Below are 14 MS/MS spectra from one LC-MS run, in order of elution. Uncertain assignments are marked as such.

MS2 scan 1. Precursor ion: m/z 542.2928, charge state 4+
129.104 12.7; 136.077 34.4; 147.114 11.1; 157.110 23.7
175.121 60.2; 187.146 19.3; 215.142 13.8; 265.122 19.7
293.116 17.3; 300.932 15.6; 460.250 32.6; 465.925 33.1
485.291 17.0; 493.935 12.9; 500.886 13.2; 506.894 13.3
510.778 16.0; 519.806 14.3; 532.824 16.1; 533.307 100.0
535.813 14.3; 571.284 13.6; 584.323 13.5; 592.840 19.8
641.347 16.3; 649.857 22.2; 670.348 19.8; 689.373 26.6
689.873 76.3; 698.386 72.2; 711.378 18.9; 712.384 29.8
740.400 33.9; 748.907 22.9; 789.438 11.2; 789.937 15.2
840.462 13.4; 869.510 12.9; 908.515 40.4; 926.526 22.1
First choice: unassigned

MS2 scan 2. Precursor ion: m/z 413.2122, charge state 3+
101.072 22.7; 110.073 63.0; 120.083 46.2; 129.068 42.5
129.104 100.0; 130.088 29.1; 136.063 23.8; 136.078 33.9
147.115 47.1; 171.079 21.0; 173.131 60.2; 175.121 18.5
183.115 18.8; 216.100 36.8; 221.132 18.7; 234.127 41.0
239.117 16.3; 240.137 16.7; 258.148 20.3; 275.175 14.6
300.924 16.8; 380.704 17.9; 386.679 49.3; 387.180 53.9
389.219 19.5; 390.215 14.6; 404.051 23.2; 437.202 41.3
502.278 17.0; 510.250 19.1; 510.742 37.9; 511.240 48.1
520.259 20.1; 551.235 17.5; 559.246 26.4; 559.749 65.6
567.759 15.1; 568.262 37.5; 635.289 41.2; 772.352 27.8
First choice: unassigned

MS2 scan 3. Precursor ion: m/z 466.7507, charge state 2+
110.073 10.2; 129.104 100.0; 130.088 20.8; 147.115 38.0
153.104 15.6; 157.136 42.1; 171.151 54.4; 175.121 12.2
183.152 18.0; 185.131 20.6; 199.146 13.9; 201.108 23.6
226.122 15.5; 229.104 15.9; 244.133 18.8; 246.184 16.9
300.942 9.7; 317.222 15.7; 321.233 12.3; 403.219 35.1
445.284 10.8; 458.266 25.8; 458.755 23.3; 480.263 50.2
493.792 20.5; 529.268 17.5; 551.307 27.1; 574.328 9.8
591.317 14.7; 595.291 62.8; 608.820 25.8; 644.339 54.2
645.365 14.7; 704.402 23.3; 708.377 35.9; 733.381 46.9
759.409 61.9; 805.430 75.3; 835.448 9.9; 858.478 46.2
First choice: PMLATGGSAK
Reliability: 85%
Peak labels:
110.073 10.2 "unknown"; 129.104 100.0 "y1-H2O"; 130.088 20.8 "y1-NH3"; 147.115 38.0 "y1"
153.104 15.6 "unknown"; 157.136 42.1 "unknown"; 171.151 54.4 "unknown"; 175.121 12.2 "unknown"
183.152 18.0 "unknown"; 185.131 20.6 "unknown"; 199.146 13.9 "unknown"; 201.108 23.6 "a2"
226.122 15.5 "unknown"; 229.104 15.9 "b2"; 244.133 18.8 "unknown"; 246.184 16.9 "unknown"
300.942 9.7 "unknown"; 317.222 15.7 "unknown"; 321.233 12.3 "unknown"; 403.219 35.1 "unknown"
445.284 10.8 "unknown"; 458.266 25.8 "unknown"; 458.755 23.3 "unknown"; 480.263 50.2 "unknown"
493.792 20.5 "unknown"; 529.268 17.5 "unknown"; 551.307 27.1 "unknown"; 574.328 9.8 "unknown"
591.317 14.7 "y7"; 595.291 62.8 "unknown"; 608.820 25.8 "unknown"; 644.339 54.2 "unknown"
645.365 14.7 "unknown"; 704.402 23.3 "y8"; 708.377 35.9 "unknown"; 733.381 46.9 "unknown"
759.409 61.9 "unknown"; 805.430 75.3 "unknown"; 835.448 9.9 "y9"; 858.478 46.2 "unknown"

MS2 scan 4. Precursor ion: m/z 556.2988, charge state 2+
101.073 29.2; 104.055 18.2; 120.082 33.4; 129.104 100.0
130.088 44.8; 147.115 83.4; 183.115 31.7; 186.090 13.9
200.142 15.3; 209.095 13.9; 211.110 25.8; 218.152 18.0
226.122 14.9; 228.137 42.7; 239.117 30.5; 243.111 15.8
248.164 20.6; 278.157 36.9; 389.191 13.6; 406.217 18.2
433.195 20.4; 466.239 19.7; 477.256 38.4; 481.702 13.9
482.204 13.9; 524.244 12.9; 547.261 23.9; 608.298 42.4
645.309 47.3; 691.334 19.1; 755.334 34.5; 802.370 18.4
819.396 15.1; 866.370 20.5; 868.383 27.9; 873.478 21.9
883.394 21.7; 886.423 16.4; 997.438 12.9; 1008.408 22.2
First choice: THDGIGVVDAK
Reliability: 80%
Peak labels:
101.073 29.2 "unknown"; 104.055 18.2 "unknown"; 120.082 33.4 "unknown"; 129.104 100.0 "y1-H2O"
130.088 44.8 "y1-NH3"; 147.115 83.4 "y1"; 183.115 31.7 "unknown"; 186.090 13.9 "unknown"
200.142 15.3 "y2-H2O"; 209.095 13.9 "unknown"; 211.110 25.8 "unknown"; 218.152 18.0 "y2"
226.122 14.9 "unknown"; 228.137 42.7 "unknown"; 239.117 30.5 "b2"; 243.111 15.8 "unknown"
248.164 20.6 "unknown"; 278.157 36.9 "unknown"; 389.191 13.6 "unknown"; 406.217 18.2 "unknown"
433.195 20.4 "unknown"; 466.239 19.7 "unknown"; 477.256 38.4 "unknown"; 481.702 13.9 "unknown"
482.204 13.9 "unknown"; 524.244 12.9 "unknown"; 547.261 23.9 "unknown"; 608.298 42.4 "unknown"
645.309 47.3 "unknown"; 691.334 19.1 "unknown"; 755.334 34.5 "unknown"; 802.370 18.4 "unknown"
819.396 15.1 "unknown"; 866.370 20.5 "unknown"; 868.383 27.9 "unknown"; 873.478 21.9 "y9"
883.394 21.7 "unknown"; 886.423 16.4 "unknown"; 997.438 12.9 "unknown"; 1008.408 22.2 "unknown"

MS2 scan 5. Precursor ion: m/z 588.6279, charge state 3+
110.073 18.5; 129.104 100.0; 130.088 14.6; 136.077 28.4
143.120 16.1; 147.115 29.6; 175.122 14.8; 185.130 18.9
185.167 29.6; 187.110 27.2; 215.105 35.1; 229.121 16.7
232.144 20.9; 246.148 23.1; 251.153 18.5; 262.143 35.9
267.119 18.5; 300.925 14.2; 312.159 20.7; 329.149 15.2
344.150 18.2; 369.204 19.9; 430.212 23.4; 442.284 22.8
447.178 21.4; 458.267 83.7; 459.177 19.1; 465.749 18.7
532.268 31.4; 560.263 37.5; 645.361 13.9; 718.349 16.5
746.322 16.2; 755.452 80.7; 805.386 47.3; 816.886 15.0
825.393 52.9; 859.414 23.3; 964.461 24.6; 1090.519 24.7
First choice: IN[Deamidated]GHHIGEVSEMPVDK with an M+1 precursor
Reliability: 90%
Peak labels:
110.073 18.5 "H immonium"; 129.104 100.0 "y1-H2O"; 130.088 14.6 "y1-NH3"; 136.077 28.4 "unknown"
143.120 16.1 "unknown"; 147.115 29.6 "y1"; 175.122 14.8 "unknown"; 185.130 18.9 "unknown"
185.167 29.6 "unknown"; 187.110 27.2 "unknown"; 215.105 35.1 "unknown"; 229.121 16.7 "b2"
232.144 20.9 "unknown"; 246.148 23.1 "unknown"; 251.153 18.5 "unknown"; 262.143 35.9 "y2"
267.119 18.5 "unknown"; 300.925 14.2 "unknown"; 312.159 20.7 "internal PVD"; 329.149 15.2 "unknown"
344.150 18.2 "unknown"; 369.204 19.9 "unknown"; 430.212 23.4 "b8 2+"; 442.284 22.8 "unknown"
447.178 21.4 "internal N[Deamidated]GHH"; 458.267 83.7 "y4"; 459.177 19.1 "unknown"; 465.749 18.7 "unknown"
532.268 31.4 "a5"; 560.263 37.5 "b5"; 645.361 13.9 "unknown"; 718.349 16.5 "y6"
746.322 16.2 "unknown"; 755.452 80.7 "unknown"; 805.386 47.3 "y7"; 816.886 15.0 "y15-NH3 2+"
825.393 52.9 "y15 2+"; 859.414 23.3 "b8"; 964.461 24.6 "unknown"; 1090.519 24.7 "y10"

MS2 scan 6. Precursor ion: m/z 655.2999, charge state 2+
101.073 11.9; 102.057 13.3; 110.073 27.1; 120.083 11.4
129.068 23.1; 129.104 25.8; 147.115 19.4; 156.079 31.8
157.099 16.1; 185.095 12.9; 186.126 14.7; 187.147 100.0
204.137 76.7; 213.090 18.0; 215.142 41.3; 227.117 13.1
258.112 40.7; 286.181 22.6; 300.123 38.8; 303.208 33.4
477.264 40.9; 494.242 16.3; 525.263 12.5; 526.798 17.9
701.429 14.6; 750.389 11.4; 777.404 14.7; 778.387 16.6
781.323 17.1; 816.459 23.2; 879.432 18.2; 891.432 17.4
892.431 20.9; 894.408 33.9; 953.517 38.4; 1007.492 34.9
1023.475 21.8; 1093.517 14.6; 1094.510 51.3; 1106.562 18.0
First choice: SPDMTSTSLYAH
Reliability: 99%
Peak labels:
101.073 11.9 "unknown"; 102.057 13.3 "unknown"; 110.073 27.1 "H immonium"; 120.083 11.4 "unknown"
129.068 23.1 "unknown"; 129.104 25.8 "unknown"; 147.115 19.4 "unknown"; 156.079 31.8 "y1"
157.099 16.1 "a2"; 185.095 12.9 "b2"; 186.126 14.7 "unknown"; 187.147 100.0 "unknown"
204.137 76.7 "unknown"; 213.090 18.0 "unknown"; 215.142 41.3 "unknown"; 227.117 13.1 "y2"
258.112 40.7 "unknown"; 286.181 22.6 "unknown"; 300.123 38.8 "b3"; 303.208 33.4 "unknown"
477.264 40.9 "unknown"; 494.242 16.3 "unknown"; 525.263 12.5 "unknown"; 526.798 17.9 "unknown"
701.429 14.6 "unknown"; 750.389 11.4 "unknown"; 777.404 14.7 "unknown"; 778.387 16.6 "y7"
781.323 17.1 "unknown"; 816.459 23.2 "unknown"; 879.432 18.2 "y8"; 891.432 17.4 "unknown"
892.431 20.9 "unknown"; 894.408 33.9 "unknown"; 953.517 38.4 "unknown"; 1007.492 34.9 "unknown"
1023.475 21.8 "unknown"; 1093.517 14.6 "unknown"; 1094.510 51.3 "unknown"; 1106.562 18.0 "unknown"

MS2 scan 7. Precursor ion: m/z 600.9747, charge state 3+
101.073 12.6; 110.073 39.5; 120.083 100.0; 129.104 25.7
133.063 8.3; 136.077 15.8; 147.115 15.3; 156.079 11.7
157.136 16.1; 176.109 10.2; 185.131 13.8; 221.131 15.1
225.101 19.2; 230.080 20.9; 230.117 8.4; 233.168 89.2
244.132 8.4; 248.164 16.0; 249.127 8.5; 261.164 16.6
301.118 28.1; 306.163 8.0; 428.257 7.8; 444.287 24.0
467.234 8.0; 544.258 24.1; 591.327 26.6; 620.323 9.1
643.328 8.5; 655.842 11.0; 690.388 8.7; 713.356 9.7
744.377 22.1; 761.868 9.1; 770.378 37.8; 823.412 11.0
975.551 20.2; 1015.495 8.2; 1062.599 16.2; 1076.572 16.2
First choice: FINDAYTDAVNKAETK with an M+1 precursor
Reliability: 99%
Peak labels:
101.073 12.6 "unknown"; 110.073 39.5 "unknown"; 120.083 100.0 "F immonium"; 129.104 25.7 "y1-H2O"
133.063 8.3 "unknown"; 136.077 15.8 "Y immonium"; 147.115 15.3 "y1"; 156.079 11.7 "unknown"
157.136 16.1 "unknown"; 176.109 10.2 "unknown"; 185.131 13.8 "unknown"; 221.131 15.1 "unknown"
225.101 19.2 "unknown"; 230.080 20.9 "internal ND"; 230.117 8.4 "unknown"; 233.168 89.2 "a2"
244.132 8.4 "unknown"; 248.164 16.0 "y2"; 249.127 8.5 "unknown"; 261.164 16.6 "b2"
301.118 28.1 "internal NDA"; 306.163 8.0 "unknown"; 428.257 7.8 "unknown"; 444.287 24.0 "unknown"
467.234 8.0 "unknown"; 544.258 24.1 "unknown"; 591.327 26.6 "unknown"; 620.323 9.1 "y11 2+"
643.328 8.5 "unknown"; 655.842 11.0 "y12 2+"; 690.388 8.7 "y6"; 713.356 9.7 "y13 2+"
744.377 22.1 "unknown"; 761.868 9.1 "y14-NH3 2+"; 770.378 37.8 "y14 2+"; 823.412 11.0 "unknown"
975.551 20.2 "unknown"; 1015.495 8.2 "unknown"; 1062.599 16.2 "unknown"; 1076.572 16.2 "y10"

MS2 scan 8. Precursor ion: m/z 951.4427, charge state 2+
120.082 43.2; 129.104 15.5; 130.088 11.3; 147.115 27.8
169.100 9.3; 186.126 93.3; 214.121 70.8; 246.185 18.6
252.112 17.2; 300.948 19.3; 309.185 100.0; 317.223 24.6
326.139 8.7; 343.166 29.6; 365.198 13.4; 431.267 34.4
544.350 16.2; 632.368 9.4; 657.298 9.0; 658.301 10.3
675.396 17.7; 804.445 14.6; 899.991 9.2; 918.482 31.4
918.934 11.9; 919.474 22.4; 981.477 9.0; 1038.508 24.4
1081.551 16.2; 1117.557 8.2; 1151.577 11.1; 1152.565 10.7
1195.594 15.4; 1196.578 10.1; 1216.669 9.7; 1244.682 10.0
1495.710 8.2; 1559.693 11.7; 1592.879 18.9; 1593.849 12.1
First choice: NVETDM[Oxidation]NYNEMLNAVK with an M+1 precursor
Reliability: 85%
Alternative assignments: NVETDM[Oxidation]N[Deamidated]YNEMLNAVK (10%)
Peak labels (first sequence):
120.082 43.2 "unknown"; 129.104 15.5 "y1-H2O"; 130.088 11.3 "y1-NH3"; 147.115 27.8 "y1"
169.100 9.3 "unknown"; 186.126 93.3 "a2"; 214.121 70.8 "b2"; 246.185 18.6 "y2"
252.112 17.2 "unknown"; 300.948 19.3 "unknown"; 309.185 100.0 "unknown"; 317.223 24.6 "y3"
326.139 8.7 "b3-NH3"; 343.166 29.6 "b3"; 365.198 13.4 "unknown"; 431.267 34.4 "y4"
544.350 16.2 "y5"; 632.368 9.4 "unknown"; 657.298 9.0 "unknown"; 658.301 10.3 "unknown"
675.396 17.7 "y6"; 804.445 14.6 "y7"; 899.991 9.2 "unknown"; 918.482 31.4 "y8"
918.934 11.9 "precursor-CH4SO 2+"; 919.474 22.4 "unknown"; 981.477 9.0 "unknown"; 1038.508 24.4 "unknown"
1081.551 16.2 "y9"; 1117.557 8.2 "unknown"; 1151.577 11.1 "unknown"; 1152.565 10.7 "unknown"
1195.594 15.4 "y10"; 1196.578 10.1 "unknown"; 1216.669 9.7 "unknown"; 1244.682 10.0 "unknown"
1495.710 8.2 "unknown"; 1559.693 11.7 "unknown"; 1592.879 18.9 "unknown"; 1593.849 12.1 "unknown"

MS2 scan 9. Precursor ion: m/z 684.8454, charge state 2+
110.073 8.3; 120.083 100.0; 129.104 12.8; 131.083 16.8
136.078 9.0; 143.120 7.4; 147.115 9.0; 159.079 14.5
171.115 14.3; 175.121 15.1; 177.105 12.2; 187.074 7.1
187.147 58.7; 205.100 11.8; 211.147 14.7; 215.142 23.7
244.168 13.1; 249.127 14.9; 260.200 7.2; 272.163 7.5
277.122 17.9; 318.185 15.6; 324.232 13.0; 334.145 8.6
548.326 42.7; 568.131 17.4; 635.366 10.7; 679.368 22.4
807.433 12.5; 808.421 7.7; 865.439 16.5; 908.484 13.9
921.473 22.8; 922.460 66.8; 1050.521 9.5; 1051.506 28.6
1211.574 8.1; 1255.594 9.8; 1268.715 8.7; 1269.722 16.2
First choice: LGFEGGQ[Deamidated]MPLYR
Reliability: 95%
Peak labels:
110.073 8.3 "unknown"; 120.083 100.0 "F immonium"; 129.104 12.8 "unknown"; 131.083 16.8 "unknown"
136.078 9.0 "Y immonium"; 143.120 7.4 "a2"; 147.115 9.0 "unknown"; 159.079 14.5 "internal EG-CO"
171.115 14.3 "b2"; 175.121 15.1 "y1"; 177.105 12.2 "internal GF-CO"; 187.074 7.1 "internal EG"
187.147 58.7 "unknown"; 205.100 11.8 "internal GF"; 211.147 14.7 "internal PL"; 215.142 23.7 "unknown"
244.168 13.1 "unknown"; 249.127 14.9 "internal FE-CO"; 260.200 7.2 "unknown"; 272.163 7.5 "unknown"
277.122 17.9 "internal FE"; 318.185 15.6 "b3"; 324.232 13.0 "unknown"; 334.145 8.6 "internal GFE"
548.326 42.7 "y4"; 568.131 17.4 "unknown"; 635.366 10.7 "unknown"; 679.368 22.4 "y5"
807.433 12.5 "unknown"; 808.421 7.7 "unknown"; 865.439 16.5 "y7"; 908.484 13.9 "unknown"
921.473 22.8 "unknown"; 922.460 66.8 "y8"; 1050.521 9.5 "unknown"; 1051.506 28.6 "y9"
1211.574 8.1 "unknown"; 1255.594 9.8 "y11"; 1268.715 8.7 "unknown"; 1269.722 16.2 "unknown"

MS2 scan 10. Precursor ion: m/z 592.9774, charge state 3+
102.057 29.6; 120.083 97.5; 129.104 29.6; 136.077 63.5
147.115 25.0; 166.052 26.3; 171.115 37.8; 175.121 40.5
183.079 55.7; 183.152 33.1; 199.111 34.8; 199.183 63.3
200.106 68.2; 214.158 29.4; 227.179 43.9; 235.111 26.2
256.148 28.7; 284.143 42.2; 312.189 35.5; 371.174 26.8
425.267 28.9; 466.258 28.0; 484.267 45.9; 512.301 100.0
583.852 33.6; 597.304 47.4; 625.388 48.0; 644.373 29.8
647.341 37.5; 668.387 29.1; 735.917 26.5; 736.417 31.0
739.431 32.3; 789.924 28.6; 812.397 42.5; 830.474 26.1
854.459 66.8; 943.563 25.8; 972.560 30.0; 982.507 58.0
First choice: TPITAYFEN[Deamidated]NLSLHR
Reliability: 85%
Alternative assignments: TPITAYFENN[Deamidated]LSLHR (10%)
Peak labels (first sequence):
102.057 29.6 "E immonium"; 120.083 97.5 "F immonium"; 129.104 29.6 "unknown"; 136.077 63.5 "Y immonium"
147.115 25.0 "unknown"; 166.052 26.3 "unknown"; 171.115 37.8 "a2"; 175.121 40.5 "y1"
183.079 55.7 "unknown"; 183.152 33.1 "unknown"; 199.111 34.8 "b2"; 199.183 63.3 "unknown"
200.106 68.2 "unknown"; 214.158 29.4 "unknown"; 227.179 43.9 "unknown"; 235.111 26.2 "internal AY"
256.148 28.7 "unknown"; 284.143 42.2 "unknown"; 312.189 35.5 "unknown"; 371.174 26.8 "unknown"
425.267 28.9 "y3"; 466.258 28.0 "unknown"; 484.267 45.9 "unknown"; 512.301 100.0 "y4"
583.852 33.6 "unknown"; 597.304 47.4 "unknown"; 625.388 48.0 "y5"; 644.373 29.8 "unknown"
647.341 37.5 "unknown"; 668.387 29.1 "unknown"; 735.917 26.5 "unknown"; 736.417 31.0 "unknown"
739.431 32.3 "y6"; 789.924 28.6 "unknown"; 812.397 42.5 "unknown"; 830.474 26.1 "unknown"
854.459 66.8 "y7"; 943.563 25.8 "unknown"; 972.560 30.0 "unknown"; 982.507 58.0 "unknown"

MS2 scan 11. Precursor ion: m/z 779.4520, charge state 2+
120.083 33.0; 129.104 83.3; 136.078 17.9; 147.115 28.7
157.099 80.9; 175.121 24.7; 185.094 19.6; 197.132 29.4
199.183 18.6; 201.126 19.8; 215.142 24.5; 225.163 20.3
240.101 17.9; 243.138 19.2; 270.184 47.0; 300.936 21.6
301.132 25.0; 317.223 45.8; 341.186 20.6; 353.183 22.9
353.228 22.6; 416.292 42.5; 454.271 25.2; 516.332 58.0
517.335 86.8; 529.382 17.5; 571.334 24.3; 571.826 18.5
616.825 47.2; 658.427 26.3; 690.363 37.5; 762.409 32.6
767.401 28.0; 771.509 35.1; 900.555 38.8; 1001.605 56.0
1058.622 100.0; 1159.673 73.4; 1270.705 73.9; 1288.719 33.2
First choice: GVLT[Formyl]TGTEIEIVGLK
Reliability: 90%
Peak labels:
120.083 33.0 "unknown"; 129.104 83.3 "a2"; 136.078 17.9 "unknown"; 147.115 28.7 "y1"
157.099 80.9 "b2"; 175.121 24.7 "unknown"; 185.094 19.6 "unknown"; 197.132 29.4 "unknown"
199.183 18.6 "unknown"; 201.126 19.8 "unknown"; 215.142 24.5 "internal LT[Formyl]-CO"; 225.163 20.3 "unknown"
240.101 17.9 "unknown"; 243.138 19.2 "internal LT[Formyl]"; 270.184 47.0 "b3"; 300.936 21.6 "unknown"
301.132 25.0 "unknown"; 317.223 45.8 "y3"; 341.186 20.6 "unknown"; 353.183 22.9 "unknown"
353.228 22.6 "unknown"; 416.292 42.5 "y4"; 454.271 25.2 "unknown"; 516.332 58.0 "unknown"
517.335 86.8 "unknown"; 529.382 17.5 "y5"; 571.334 24.3 "y11-H2O 2+"; 571.826 18.5 "y11-NH3 2+"
616.825 47.2 "unknown"; 658.427 26.3 "y6"; 690.363 37.5 "unknown"; 762.409 32.6 "unknown"
767.401 28.0 "unknown"; 771.509 35.1 "y7"; 900.555 38.8 "y8"; 1001.605 56.0 "y9"
1058.622 100.0 "y10"; 1159.673 73.4 "y11"; 1270.705 73.9 "y12-H2O"; 1288.719 33.2 "y12"

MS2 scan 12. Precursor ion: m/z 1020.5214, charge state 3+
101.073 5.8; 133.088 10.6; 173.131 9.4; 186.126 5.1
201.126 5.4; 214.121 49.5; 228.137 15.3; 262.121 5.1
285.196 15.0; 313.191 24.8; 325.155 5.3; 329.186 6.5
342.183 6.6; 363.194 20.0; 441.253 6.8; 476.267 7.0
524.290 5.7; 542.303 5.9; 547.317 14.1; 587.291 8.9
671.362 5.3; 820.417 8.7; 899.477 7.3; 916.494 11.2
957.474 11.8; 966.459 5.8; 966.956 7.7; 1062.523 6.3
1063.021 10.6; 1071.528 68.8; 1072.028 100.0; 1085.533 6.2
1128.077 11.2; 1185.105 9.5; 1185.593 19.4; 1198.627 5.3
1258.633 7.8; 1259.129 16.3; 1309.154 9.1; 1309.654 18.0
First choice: GGVVQTFNLPLTSDEETALQHSADAISEK with an M+2 precursor
Reliability: 95%
Peak labels:
101.073 5.8 "Q immonium"; 133.088 10.6 "unknown"; 173.131 9.4 "internal IS-CO"; 186.126 5.1 "a3"
201.126 5.4 "internal IS"; 214.121 49.5 "b3"; 228.137 15.3 "internal VQ"; 262.121 5.1 "internal FN"
285.196 15.0 "a4"; 313.191 24.8 "b4"; 325.155 5.3 "unknown"; 329.186 6.5 "internal VQT"
342.183 6.6 "unknown"; 363.194 20.0 "y3"; 441.253 6.8 "b5"; 476.267 7.0 "unknown"
524.290 5.7 "b6-H2O"; 542.303 5.9 "b6"; 547.317 14.1 "y5"; 587.291 8.9 "unknown"
671.362 5.3 "b7-H2O"; 820.417 8.7 "y8"; 899.477 7.3 "b9-NH3"; 916.494 11.2 "b9"
957.474 11.8 "y9"; 966.459 5.8 "y18 2+"; 966.956 7.7 "y18 2+ isotope"; 1062.523 6.3 "y20-H2O 2+"
1063.021 10.6 "y20-NH3 2+"; 1071.528 68.8 "y20 2+"; 1072.028 100.0 "y20 2+ isotope"; 1085.533 6.2 "y10"
1128.077 11.2 "y21 2+"; 1185.105 9.5 "y22 2+"; 1185.593 19.4 "unknown"; 1198.627 5.3 "y11"
1258.633 7.8 "y23 2+"; 1259.129 16.3 "y23 2+ isotope"; 1309.154 9.1 "y24 2+"; 1309.654 18.0 "y24 2+ isotope"

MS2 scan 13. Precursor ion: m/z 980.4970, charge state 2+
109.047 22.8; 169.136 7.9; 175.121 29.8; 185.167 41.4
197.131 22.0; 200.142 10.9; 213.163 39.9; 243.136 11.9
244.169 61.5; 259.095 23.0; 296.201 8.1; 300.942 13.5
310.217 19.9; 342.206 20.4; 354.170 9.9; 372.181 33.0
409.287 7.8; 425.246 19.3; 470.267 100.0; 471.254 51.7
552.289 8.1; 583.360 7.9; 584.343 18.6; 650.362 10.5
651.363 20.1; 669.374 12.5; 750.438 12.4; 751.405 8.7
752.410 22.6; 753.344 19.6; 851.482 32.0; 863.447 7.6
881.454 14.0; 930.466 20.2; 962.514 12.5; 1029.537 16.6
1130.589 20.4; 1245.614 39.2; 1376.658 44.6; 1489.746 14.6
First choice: VIEELMDTVD[Dehydrated]SYIPEPK
Reliability: 55%
Alternative assignments: VIEELMDTVDS[Dehydrated]YIPEPK (30%)
Peak labels (first sequence):
109.047 22.8 "unknown"; 169.136 7.9 "unknown"; 175.121 29.8 "unknown"; 185.167 41.4 "a2"
197.131 22.0 "unknown"; 200.142 10.9 "unknown"; 213.163 39.9 "b2"; 243.136 11.9 "internal IE"
244.169 61.5 "y2"; 259.095 23.0 "internal EE"; 296.201 8.1 "unknown"; 300.942 13.5 "unknown"
310.217 19.9 "unknown"; 342.206 20.4 "b3"; 354.170 9.9 "internal IEE-H2O"; 372.181 33.0 "internal IEE"
409.287 7.8 "unknown"; 425.246 19.3 "unknown"; 470.267 100.0 "y4"; 471.254 51.7 "b4"
552.289 8.1 "unknown"; 583.360 7.9 "unknown"; 584.343 18.6 "unknown"; 650.362 10.5 "unknown"
651.363 20.1 "unknown"; 669.374 12.5 "unknown"; 750.438 12.4 "unknown"; 751.405 8.7 "unknown"
752.410 22.6 "unknown"; 753.344 19.6 "unknown"; 851.482 32.0 "unknown"; 863.447 7.6 "unknown"
881.454 14.0 "unknown"; 930.466 20.2 "y8"; 962.514 12.5 "unknown"; 1029.537 16.6 "y9"
1130.589 20.4 "y10"; 1245.614 39.2 "y11"; 1376.658 44.6 "y12"; 1489.746 14.6 "y13"

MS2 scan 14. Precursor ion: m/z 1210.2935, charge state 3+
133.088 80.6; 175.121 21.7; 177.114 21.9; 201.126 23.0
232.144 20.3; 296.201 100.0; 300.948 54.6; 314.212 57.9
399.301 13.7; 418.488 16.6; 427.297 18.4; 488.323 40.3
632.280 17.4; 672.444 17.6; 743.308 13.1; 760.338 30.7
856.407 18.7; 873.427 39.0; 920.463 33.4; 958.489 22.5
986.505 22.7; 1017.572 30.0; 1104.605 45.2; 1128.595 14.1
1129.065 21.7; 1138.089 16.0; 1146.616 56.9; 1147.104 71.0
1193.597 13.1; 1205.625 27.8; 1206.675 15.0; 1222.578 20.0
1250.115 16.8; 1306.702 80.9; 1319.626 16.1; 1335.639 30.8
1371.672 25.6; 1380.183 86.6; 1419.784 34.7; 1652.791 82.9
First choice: LNDAYVGM[Oxidation]NDIIPESGNFQLITTSDTEALSLLR with an M+2 precursor
Reliability: 80%
Alternative assignments: LNDAYVGM[Oxidation]NDIIPESGN[Deamidated]FQLITTSDTEALSLLR with an M+1 precursor (10%)
Peak labels (first sequence):
133.088 80.6 "unknown"; 175.121 21.7 "y1"; 177.114 21.9 "unknown"; 201.126 23.0 "unknown"
232.144 20.3 "unknown"; 296.201 100.0 "internal LSL-H2O"; 300.948 54.6 "unknown"; 314.212 57.9 "internal LSL"
399.301 13.7 "unknown"; 418.488 16.6 "unknown"; 427.297 18.4 "internal LSLL"; 488.323 40.3 "y4"
632.280 17.4 "unknown"; 672.444 17.6 "y6"; 743.308 13.1 "unknown"; 760.338 30.7 "unknown"
856.407 18.7 "unknown"; 873.427 39.0 "unknown"; 920.463 33.4 "unknown"; 958.489 22.5 "unknown"
986.505 22.7 "unknown"; 1017.572 30.0 "y9"; 1104.605 45.2 "y10"; 1128.595 14.1 "unknown"
1129.065 21.7 "unknown"; 1138.089 16.0 "y21-NH3 2+"; 1146.616 56.9 "y21 2+"; 1147.104 71.0 "unknown"
1193.597 13.1 "unknown"; 1205.625 27.8 "y11"; 1206.675 15.0 "unknown"; 1222.578 20.0 "b11"
1250.115 16.8 "unknown"; 1306.702 80.9 "y12"; 1319.626 16.1 "unknown"; 1335.639 30.8 "b12"
1371.672 25.6 "unknown"; 1380.183 86.6 "unknown"; 1419.784 34.7 "y13"; 1652.791 82.9 "unknown"

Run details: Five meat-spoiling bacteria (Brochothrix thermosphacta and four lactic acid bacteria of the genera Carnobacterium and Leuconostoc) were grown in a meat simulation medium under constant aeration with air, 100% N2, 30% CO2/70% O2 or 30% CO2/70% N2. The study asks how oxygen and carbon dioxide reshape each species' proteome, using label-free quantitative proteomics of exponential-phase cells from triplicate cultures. The sample: material: bacterial cells; medium: meat simulation medium; time: exponential growth phase. The sample was digested using trypsin. Spectra were acquired by HCD fragmentation; the instrument was Q Exactive HF-X.